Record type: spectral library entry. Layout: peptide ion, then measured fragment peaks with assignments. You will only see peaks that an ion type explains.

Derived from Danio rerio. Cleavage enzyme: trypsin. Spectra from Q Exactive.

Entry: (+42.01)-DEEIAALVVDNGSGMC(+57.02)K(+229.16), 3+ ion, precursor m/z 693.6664
102.055, 79 immonium E
133.043, 11 immonium C(cam)
158.045, 67 b1
185.129, 16 internal-IA
230.170, 100 tag ion
256.166, 36 internal-IAA
259.092, 73 a2
287.087, 51 b2
355.233, 11 internal-AALV
376.275, 65 y1
416.131, 56 b3
529.214, 19 b4
536.307, 61 y2
600.250, 18 b5
724.367, 22 y4
1097.491, 13 y8
Chance of being right: 0.99

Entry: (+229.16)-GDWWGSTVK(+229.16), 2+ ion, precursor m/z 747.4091
159.091, 9 immonium W
230.170, 65 tag ion
376.276, 46 y1
402.220, 100 b2
560.303, 11 a3
588.299, 26 b3
720.445, 53 y5
774.376, 17 b4
1019.480, 17 b7
Chance of being right: 0.99